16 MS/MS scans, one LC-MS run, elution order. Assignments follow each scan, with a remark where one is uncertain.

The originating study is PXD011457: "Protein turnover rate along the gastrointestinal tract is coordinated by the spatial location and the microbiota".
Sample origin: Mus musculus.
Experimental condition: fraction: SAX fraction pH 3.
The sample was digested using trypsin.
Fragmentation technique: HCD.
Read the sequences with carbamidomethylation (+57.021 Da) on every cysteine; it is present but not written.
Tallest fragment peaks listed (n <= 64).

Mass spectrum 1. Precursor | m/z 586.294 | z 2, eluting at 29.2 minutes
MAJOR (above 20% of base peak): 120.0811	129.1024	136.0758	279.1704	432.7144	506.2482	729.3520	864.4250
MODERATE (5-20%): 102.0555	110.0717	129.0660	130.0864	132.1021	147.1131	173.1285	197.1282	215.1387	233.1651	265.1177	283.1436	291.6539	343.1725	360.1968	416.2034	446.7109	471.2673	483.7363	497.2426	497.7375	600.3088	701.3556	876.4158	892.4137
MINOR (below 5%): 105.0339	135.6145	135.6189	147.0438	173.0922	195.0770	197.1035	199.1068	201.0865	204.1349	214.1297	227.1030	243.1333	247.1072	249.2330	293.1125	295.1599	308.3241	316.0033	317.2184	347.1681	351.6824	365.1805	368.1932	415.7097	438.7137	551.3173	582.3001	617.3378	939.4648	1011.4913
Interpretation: GREKEEYFI as its M+1 isotope 99%
Formula: C53H79N13O17
Theoretical neutral mass: 1169.5717 Da
Share of listed intensity explained: 51%
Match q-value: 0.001
Order taken from the database: G1-R2
Peak annotations:
mz,ion
102.0555,imm E
120.0811,imm F
132.1021,y1
136.0758,imm Y
197.1035,b2-17
214.1297,b2
265.1177,int(EY-28)
279.1704,y2
291.6539,b5-18^2
293.1125,int(EY)
343.1725,b3
365.1805,b6^2
446.7109,b7^2
471.2673,b4
582.3001,b5-18
600.3088,b5
701.3556,a6
729.3520,b6
864.4250,a7
892.4137,b7

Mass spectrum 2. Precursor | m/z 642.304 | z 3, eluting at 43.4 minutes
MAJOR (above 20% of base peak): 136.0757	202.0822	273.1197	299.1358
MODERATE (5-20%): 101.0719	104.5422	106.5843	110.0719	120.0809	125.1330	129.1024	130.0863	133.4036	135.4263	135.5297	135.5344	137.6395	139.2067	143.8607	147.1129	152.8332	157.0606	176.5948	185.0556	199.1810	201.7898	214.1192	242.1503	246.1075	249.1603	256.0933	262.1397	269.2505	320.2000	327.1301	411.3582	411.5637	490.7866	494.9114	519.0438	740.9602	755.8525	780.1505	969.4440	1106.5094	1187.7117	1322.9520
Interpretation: SNAAAYLQHLCYRN[+0.9840]DK 75%; else SNAAAYLQHLCYR[+0.9840]NDK 15%
The site of the modification is ambiguous.
Peak annotations (top candidate):
mz,ion
101.0719,imm Q
110.0719,imm H
129.1024,y1-18
130.0863,y1-17
136.0757,imm Y
147.1129,y1
185.0556,b2-17
202.0822,b2
214.1192,int(AAA)
242.1503,int(LQ)
256.0933,b3-17
262.1397,y2
273.1197,b3
327.1301,b4-17
755.8525,y11^2
969.4440,y7
1106.5094,y8

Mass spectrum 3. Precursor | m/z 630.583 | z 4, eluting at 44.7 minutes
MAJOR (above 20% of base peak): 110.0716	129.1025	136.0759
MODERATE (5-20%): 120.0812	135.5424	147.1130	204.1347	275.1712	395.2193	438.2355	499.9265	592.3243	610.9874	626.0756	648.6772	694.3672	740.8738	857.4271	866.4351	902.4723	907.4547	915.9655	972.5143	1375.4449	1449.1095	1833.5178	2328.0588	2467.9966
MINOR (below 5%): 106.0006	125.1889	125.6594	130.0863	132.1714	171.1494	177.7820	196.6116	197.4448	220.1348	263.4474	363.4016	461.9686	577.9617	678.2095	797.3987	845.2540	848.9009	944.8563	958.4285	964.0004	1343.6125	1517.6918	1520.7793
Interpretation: FQRPRNLRDQADFSVLHYAGK as its M+1 isotope 90%
Formula: C112H172N36O31
Theoretical neutral mass: 2517.2989 Da
Share of listed intensity explained: 73%
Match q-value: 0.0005
Order taken from the database: F1-D9, Q10-D12, F13-S14
Peak annotations:
mz,ion
110.0716,imm H
120.0812,imm F
129.1025,y1-18
130.0863,y1-17
136.0759,imm Y
147.1130,y1
204.1347,y2
275.1712,y3
395.2193,b9^3
438.2355,y4
499.9265,b12^3
577.9617,b14^3
592.3243,b9^2
610.9874,b15^3
626.0756,precursor-17^4
648.6772,b16^3
694.3672,b17^3
740.8738,b12-17^2
857.4271,b14-18^2
866.4351,b14^2
907.4547,b15-17^2
915.9655,b15^2
964.0004,b16-17^2
972.5143,b16^2

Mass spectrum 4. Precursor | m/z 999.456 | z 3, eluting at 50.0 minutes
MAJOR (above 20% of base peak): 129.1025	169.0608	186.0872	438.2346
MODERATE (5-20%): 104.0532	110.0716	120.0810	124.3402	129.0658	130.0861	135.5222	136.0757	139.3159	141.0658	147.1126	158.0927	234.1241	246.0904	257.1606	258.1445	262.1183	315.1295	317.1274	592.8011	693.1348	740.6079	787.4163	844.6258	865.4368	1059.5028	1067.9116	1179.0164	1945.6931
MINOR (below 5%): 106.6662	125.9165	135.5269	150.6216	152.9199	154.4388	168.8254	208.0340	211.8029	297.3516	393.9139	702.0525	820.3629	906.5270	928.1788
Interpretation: GQMNFNADSSQHKDENIDVAENLYQK as its M+1 isotope 60%; else other 40%
Peak annotations:
mz,ion
104.0532,imm M
110.0716,imm H
120.0810,imm F
129.1025,y1-18
130.0861,y1-17
136.0757,imm Y
147.1126,y1
158.0927,a2
169.0608,b2-17
186.0872,b2
234.1241,int(NF-28)
246.0904,int(MN)
257.1606,y2-18
258.1445,y2-17
262.1183,int(NF)
315.1295,int(AEN)
317.1274,b3
438.2346,y3
865.4368,y7
1059.5028,y18^2

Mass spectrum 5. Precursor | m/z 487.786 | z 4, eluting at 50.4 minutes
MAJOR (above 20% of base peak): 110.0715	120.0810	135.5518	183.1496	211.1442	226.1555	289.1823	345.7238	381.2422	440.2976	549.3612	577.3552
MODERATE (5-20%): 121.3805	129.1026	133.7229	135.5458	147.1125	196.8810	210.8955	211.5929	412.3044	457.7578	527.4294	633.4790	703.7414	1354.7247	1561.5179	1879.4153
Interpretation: RVLAHLAPLFDNPKLDK as its M+1 isotope 90%
Formula: C90H147N25O23
Theoretical neutral mass: 1946.1102 Da
Share of listed intensity explained: 72%
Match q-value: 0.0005
Order taken from the database: R1-A4, P8-D16
Peak annotations:
mz,ion
110.0715,imm H
120.0810,b2-17^2
129.1026,y1-18
147.1125,y1
183.1496,int(PL-28)
211.1442,int(PL)
226.1555,int(PK)
289.1823,b5^2
345.7238,b6^2
381.2422,b7^2
412.3044,a4
440.2976,b4
549.3612,a5
577.3552,b5

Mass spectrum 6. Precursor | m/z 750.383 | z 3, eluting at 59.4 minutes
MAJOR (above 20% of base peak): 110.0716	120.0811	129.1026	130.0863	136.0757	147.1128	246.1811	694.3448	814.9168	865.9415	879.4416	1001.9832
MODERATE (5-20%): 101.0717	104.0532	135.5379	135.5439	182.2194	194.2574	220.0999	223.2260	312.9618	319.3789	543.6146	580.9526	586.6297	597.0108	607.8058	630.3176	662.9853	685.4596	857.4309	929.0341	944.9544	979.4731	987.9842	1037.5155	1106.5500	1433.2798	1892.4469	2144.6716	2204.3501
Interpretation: EERLRQYFHQLQEMNVK as its M+1 isotope 90%
Formula: C98H154N30O29S
Theoretical neutral mass: 2247.1219 Da
Share of listed intensity explained: 69%
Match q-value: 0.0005
Order taken from the database: E1-H9, L11-Q12
Peak annotations:
mz,ion
101.0717,imm Q
104.0532,imm M
110.0716,imm H
120.0811,imm F
129.1026,y1-18
130.0863,y1-17
136.0757,imm Y
147.1128,y1
246.1811,y2
630.3176,b9^2
694.3448,b10^2
814.9168,b12^2
879.4416,b13^2
944.9544,b14^2
1001.9832,b15^2

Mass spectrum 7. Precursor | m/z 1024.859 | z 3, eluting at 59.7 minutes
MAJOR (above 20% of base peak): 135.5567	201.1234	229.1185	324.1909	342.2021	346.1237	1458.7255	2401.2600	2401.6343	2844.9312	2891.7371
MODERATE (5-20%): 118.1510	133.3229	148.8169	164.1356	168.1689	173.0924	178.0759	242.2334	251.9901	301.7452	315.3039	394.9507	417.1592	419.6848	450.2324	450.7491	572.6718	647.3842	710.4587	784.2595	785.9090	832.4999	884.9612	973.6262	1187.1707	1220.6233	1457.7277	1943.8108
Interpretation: EVIATEDVASLSSPTLPSSSLSHDRAVSSK as its M+2 isotope 60%; else other 40%
Peak annotations:
mz,ion
201.1234,a2
229.1185,b2
324.1909,y6^2
342.2021,b3
346.1237,int(TED)
417.1592,int(ATED)
450.2324,y8^2
647.3842,y6
785.9090,y15^2
884.9612,y17^2
1457.7277,y14
1458.7255,y14 isotope

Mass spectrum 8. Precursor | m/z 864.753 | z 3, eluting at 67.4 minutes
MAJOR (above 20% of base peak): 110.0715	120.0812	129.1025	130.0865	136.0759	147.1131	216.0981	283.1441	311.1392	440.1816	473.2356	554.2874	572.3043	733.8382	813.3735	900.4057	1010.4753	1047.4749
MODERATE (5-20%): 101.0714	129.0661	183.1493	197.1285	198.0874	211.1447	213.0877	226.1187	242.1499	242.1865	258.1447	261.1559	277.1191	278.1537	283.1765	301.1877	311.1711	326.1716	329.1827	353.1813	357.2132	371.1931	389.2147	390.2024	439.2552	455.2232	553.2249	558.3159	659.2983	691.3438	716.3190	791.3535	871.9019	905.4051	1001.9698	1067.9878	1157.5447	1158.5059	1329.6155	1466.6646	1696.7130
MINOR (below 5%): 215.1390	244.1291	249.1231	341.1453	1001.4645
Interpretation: AGSLKDPLLDDHGDFIRMCTAMK as its M+1 isotope 99%
Formula: C110H179N31O35S3
Theoretical neutral mass: 2590.2342 Da
Share of listed intensity explained: 42%
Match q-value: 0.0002
Order taken from the database: A1-G2, P7-L8, G13-A21
Peak annotations:
mz,ion
101.0714,a2
110.0715,imm H
120.0812,imm F
129.0661,b2
129.1025,y1-18
130.0865,y1-17
147.1131,y1
198.0874,b3-18
216.0981,b3
258.1447,int(GSL)
278.1537,y2
301.1877,a4
311.1711,b4-18
326.1716,int(DPL)
329.1827,b4
357.2132,int(LKD)
439.2552,b9-18^2
554.2874,b6-18
572.3043,b6
691.3438,int(PLLDDH)
733.8382,y12^2
791.3535,y13^2
905.4051,y15^2
1001.4645,y17-18^2
1001.9698,y17-17^2
1067.9878,y18^2
1329.6155,y11
1466.6646,y12
1696.7130,y14

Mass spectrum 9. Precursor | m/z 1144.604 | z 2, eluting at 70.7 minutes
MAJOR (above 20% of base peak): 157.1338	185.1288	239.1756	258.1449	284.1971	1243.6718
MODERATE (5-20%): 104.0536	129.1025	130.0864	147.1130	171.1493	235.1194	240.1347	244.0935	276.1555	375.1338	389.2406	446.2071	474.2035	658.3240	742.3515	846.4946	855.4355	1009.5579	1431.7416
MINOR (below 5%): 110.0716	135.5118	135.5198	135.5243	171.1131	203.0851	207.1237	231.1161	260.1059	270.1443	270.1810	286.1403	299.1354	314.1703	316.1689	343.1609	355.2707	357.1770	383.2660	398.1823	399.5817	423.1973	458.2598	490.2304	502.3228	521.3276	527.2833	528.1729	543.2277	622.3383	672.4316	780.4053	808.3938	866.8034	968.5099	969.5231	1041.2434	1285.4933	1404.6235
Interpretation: LAVVN[+0.9840]GAMVSTPHYSSGLLIEK as its M+1 isotope 90%
Formula: C102H167N25O32S
Theoretical neutral mass: 2286.1930 Da
Share of listed intensity explained: 73%
Order taken from the database: L1-A2, N5-V9, S10-T11, P12-H13, G17-L18
Peak annotations:
mz,ion
104.0536,imm M
110.0716,imm H
129.1025,y1-18
130.0864,y1-17
147.1130,y1
157.1338,a2
171.1131,int(AV)
185.1288,b2
203.0851,int(AM)
207.1237,int(PH-28)
231.1161,int(MV)
235.1194,int(PH)
244.0935,int(N[+0.9840]GA)
258.1449,y2-18
260.1059,int(GAM)
270.1810,int(AVV)
276.1555,y2
284.1971,b3
286.1403,int(STP)
314.1703,int(VVN[+0.9840])
343.1609,int(VN[+0.9840]GA)
355.2707,a4
375.1338,int(N[+0.9840]GAM)
383.2660,b4
389.2406,y3
398.1823,int(PHY)
423.1973,int(STPH)
502.3228,y4
622.3383,y11^2
672.4316,y6
808.3938,b16^2
846.4946,y8
1009.5579,y9
1243.6718,y11
1431.7416,y13

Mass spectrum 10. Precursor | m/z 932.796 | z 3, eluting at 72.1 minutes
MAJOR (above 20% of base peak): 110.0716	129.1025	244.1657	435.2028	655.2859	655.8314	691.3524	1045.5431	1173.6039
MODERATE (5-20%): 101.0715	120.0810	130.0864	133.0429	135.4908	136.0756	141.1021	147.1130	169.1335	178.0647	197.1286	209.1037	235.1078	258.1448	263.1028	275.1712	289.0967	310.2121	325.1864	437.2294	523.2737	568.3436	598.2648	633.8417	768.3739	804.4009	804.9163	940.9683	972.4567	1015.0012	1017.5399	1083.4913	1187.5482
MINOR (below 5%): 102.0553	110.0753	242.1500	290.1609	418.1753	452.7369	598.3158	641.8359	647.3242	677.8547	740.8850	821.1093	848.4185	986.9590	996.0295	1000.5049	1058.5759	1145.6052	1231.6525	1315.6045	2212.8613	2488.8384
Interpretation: DFLNRSAQLQHAVQSQGFIGYCQK as its M+1 isotope 99%
Formula: C122H187N37O37S
Theoretical neutral mass: 2794.3609 Da
Share of listed intensity explained: 78%
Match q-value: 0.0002
Order taken from the database: D1-F2, L3-A7, Q8-L9, S15-Q16
Peak annotations:
mz,ion
101.0715,imm Q
110.0716,imm H
120.0810,imm F
129.1025,y1-18
130.0864,y1-17
133.0429,imm C(cam)
136.0756,imm Y
147.1130,y1
209.1037,int(HA)
235.1078,a2
242.1500,int(QL)
258.1448,y2-17
263.1028,b2
275.1712,y2
289.0967,int(CQ)
418.1753,y3-17
435.2028,y3
523.2737,b9^2
598.2648,y4
647.3242,b11-17^2
655.2859,y5
655.8314,b11^2
691.3524,b12^2
740.8850,b13^2
768.3739,y6
804.4009,b7
804.9163,b14^2
940.9683,b17^2
972.4567,y8
1017.5399,a9
1045.5431,b9
1083.4913,y9-17
1145.6052,a10
1173.6039,b10
1187.5482,y10
1315.6045,y11

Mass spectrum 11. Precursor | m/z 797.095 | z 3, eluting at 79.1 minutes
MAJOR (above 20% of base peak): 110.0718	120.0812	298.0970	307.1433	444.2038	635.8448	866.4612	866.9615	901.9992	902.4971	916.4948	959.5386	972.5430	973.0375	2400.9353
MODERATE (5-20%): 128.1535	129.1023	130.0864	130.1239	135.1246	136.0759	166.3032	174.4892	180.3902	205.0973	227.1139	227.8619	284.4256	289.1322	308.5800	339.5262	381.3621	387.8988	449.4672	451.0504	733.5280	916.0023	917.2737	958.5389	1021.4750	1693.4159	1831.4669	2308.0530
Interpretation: SRNNILRTSLDLYANVIHCK as its M+2 isotope 90%
Formula: C102H171N33O31S
Theoretical neutral mass: 2386.2539 Da
Share of listed intensity explained: 60%
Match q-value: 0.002
Order taken from the database: S1-N4, L6-D11, L12-N15, C19-K20
Peak annotations:
mz,ion
110.0718,imm H
129.1023,y1-18
130.0864,y1-17
136.0759,imm Y
227.1139,b2-17
289.1322,y2-18
307.1433,y2
444.2038,y3
635.8448,b11^2
866.4612,b15^2
866.9615,b15^2 isotope
901.9992,y15^2
902.4971,y15^2 isotope
916.0023,b16^2
958.5389,y16^2
972.5430,b17^2
973.0375,b17^2 isotope

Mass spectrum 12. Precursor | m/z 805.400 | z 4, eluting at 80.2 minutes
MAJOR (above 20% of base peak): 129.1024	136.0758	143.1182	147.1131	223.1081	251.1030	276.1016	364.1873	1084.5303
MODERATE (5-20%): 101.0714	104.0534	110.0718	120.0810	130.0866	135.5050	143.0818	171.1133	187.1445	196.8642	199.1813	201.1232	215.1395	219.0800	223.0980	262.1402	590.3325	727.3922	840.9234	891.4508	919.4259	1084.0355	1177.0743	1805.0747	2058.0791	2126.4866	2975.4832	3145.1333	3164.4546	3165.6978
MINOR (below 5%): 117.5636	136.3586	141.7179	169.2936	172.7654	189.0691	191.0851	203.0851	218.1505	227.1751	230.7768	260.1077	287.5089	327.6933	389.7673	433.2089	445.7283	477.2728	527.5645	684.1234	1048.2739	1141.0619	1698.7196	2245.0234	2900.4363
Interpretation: SYLLSMGIANPVTRETYGSGTQYHMQLAK as its M+2 isotope 50%; else SYLLSMGIAN[+0.9840]PVTRETYGSGTQYHMQLAK as its M+1 isotope 30%; else SYLLSMGIANPVTRETYGSGTQ[+0.9840]YHMQLAK as its M+1 isotope 10%
Deamidation and a 13C precursor both add about 1 Da.
Peak annotations (top candidate):
mz,ion
101.0714,imm Q
104.0534,imm M
110.0718,imm H
129.1024,y1-18
130.0866,y1-17
136.0758,imm Y
143.1182,int(GI-28)
147.1131,y1
171.1133,int(GI)
189.0691,int(MG)
191.0851,int(SM-28)
199.1813,int(LL-28)
201.1232,y2-17
218.1505,y2
219.0800,int(SM)
223.1081,a2
227.1751,int(LL)
251.1030,b2
260.1077,int(MQ)
276.1016,int(SMG)
364.1873,b3
445.7283,y7^2
477.2728,b4
590.3325,y5
727.3922,y6
1084.0355,y19^2
1084.5303,y19^2 isotope
1141.0619,y20^2

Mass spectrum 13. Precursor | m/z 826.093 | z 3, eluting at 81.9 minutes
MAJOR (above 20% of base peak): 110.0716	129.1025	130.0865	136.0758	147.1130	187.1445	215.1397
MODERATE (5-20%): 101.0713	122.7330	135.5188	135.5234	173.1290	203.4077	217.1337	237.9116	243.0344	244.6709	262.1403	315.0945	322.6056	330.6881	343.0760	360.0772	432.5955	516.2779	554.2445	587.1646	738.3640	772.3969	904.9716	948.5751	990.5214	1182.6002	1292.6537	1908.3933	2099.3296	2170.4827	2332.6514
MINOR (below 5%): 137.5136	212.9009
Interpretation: TILEDENRLAHPFSLAIYEDK as its M+2 isotope 90%
Formula: C111H172N28O36
Theoretical neutral mass: 2473.2489 Da
Share of listed intensity explained: 63%
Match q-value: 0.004
Order taken from the database: T1-I2, L3-H11, P12-L15, A16-I17, Y18-E19
Peak annotations:
mz,ion
110.0716,imm H
129.1025,y1-18
130.0865,y1-17
136.0758,imm Y
147.1130,y1
187.1445,a2
215.1397,b2
262.1403,y2
516.2779,int(PFSLA)
554.2445,y4
738.3640,y6
1182.6002,y10
1292.6537,b11

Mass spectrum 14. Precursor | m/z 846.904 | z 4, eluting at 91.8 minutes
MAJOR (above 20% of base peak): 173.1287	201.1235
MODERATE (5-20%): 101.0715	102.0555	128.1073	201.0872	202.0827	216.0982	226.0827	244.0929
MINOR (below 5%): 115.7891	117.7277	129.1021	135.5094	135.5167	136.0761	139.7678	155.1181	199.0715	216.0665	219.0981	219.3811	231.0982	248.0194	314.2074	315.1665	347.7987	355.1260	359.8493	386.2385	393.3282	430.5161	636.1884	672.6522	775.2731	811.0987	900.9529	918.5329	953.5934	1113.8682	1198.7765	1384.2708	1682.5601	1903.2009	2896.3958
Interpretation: TVLSNVQEELDRMTRKPDSMVTNSSTENEA as its M+3 isotope 35%; else TVLSNVQEELDRMTRKPDSMVTNSSTEN[+0.9840]EA as its M+2 isotope 10%; else TVLSN[+0.9840]VQEELDRMTRKPDSMVTNSSTENEA as its M+2 isotope 5%; else TVLSNVQEELDRMTRKPDSMVTN[+0.9840]SSTENEA as its M+2 isotope 5%; else other 45%
Deamidation and a 13C precursor both add about 1 Da.
Peak annotations (top candidate):
mz,ion
101.0715,imm Q
102.0555,imm E
173.1287,a2
201.0872,y2-18
201.1235,b2
202.0827,int(SN)
216.0982,int(TN)
219.0981,y2
226.0827,int(EN-18)
231.0982,int(TE)
244.0929,int(EN)
314.2074,b3
315.1665,int(LSN)

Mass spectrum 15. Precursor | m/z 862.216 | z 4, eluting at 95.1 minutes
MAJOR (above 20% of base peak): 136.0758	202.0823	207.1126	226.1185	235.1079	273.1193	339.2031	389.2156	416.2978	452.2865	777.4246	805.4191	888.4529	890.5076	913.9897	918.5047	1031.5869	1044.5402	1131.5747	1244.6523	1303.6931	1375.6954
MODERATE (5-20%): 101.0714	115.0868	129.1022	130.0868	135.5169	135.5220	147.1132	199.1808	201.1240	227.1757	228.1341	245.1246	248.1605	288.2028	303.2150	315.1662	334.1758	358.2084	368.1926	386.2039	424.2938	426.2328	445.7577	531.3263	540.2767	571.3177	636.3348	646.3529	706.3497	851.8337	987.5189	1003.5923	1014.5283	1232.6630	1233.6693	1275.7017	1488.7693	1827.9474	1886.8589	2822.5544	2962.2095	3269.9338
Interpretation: AYVSREVILSGGAINSPQLLMLSGVGNADDLRK as its M+2 isotope 99%
Formula: C149H251N43O48S
Theoretical neutral mass: 3442.8242 Da
Share of listed intensity explained: 86%
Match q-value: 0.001
Order taken from the database: A1-Y2, S4-E6, S10-G12, N15-S16, P17-L19, G26-A28
Peak annotations:
mz,ion
101.0714,imm Q
129.1022,y1-18
130.0868,y1-17
136.0758,imm Y
147.1132,y1
199.1808,int(IL-28)
201.1240,int(LS)
202.0823,int(NS)
207.1126,a2
226.1185,int(PQ)
227.1757,int(IL)
228.1341,int(IN)
235.1079,b2
273.1193,int(SGGA)
303.2150,y2
315.1662,y5-17^2
334.1758,b3
339.2031,int(PQL)
386.2039,int(AINS)
416.2978,y3
426.2328,int(SPQL)
452.2865,int(PQLL)
531.3263,y4
646.3529,y5
706.3497,b6
777.4246,a7
805.4191,b7
888.4529,y8
890.5076,a8
913.9897,y17^2
918.5047,b8
987.5189,y9
1003.5923,a9
1014.5283,y19^2
1031.5869,b9
1044.5402,y10
1131.5747,y11
1232.6630,b12
1233.6693,b12 isotope
1244.6523,y12
1275.7017,a13
1303.6931,b13
1375.6954,y13
1488.7693,y14

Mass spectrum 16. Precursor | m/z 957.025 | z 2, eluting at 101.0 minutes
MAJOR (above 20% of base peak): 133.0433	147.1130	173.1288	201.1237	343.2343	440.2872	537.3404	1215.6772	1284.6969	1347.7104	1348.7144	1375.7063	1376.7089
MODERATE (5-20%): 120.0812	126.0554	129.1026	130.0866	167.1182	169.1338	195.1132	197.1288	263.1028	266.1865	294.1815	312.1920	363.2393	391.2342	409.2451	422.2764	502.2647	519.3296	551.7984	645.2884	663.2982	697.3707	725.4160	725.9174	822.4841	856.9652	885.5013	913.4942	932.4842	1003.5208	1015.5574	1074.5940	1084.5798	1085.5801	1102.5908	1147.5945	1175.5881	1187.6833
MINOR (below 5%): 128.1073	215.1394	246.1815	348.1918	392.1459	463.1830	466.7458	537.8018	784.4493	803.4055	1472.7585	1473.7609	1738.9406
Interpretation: TVFDEAIRAVLCPPPVK as its M+1 isotope 99%
Formula: C87H142N22O24S
Theoretical neutral mass: 1911.0288 Da
Share of listed intensity explained: 84%
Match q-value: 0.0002
Order taken from the database: T1-V2, E5-A6, I7-R8
Peak annotations:
mz,ion
120.0812,imm F
129.1026,y1-18
130.0866,y1-17
133.0433,imm C(cam)
147.1130,y1
167.1182,int(PP-28)
169.1338,int(PV-28)
173.1288,a2
195.1132,int(PP)
197.1288,int(PV)
201.1237,b2
246.1815,y2
263.1028,int(FD)
294.1815,int(PPV)
343.2343,y3
348.1918,b3
391.2342,int(PPPV)
392.1459,int(FDE)
422.2764,y4-18
440.2872,y4
463.1830,int(FDEA)
466.7458,b8^2
502.2647,b9^2
537.3404,y5
551.7984,b10^2
645.2884,b6-18
663.2982,b6
697.3707,y6
725.4160,y13^2
725.9174,y13^2 isotope
932.4842,b8
1003.5208,b9
1074.5940,a10
1084.5798,b10-18
1085.5801,b10-18 isotope
1102.5908,b10
1187.6833,a11
1215.6772,b11
1347.7104,a12
1348.7144,a12 isotope
1375.7063,b12
1376.7089,b12 isotope
1472.7585,b13
1473.7609,b13 isotope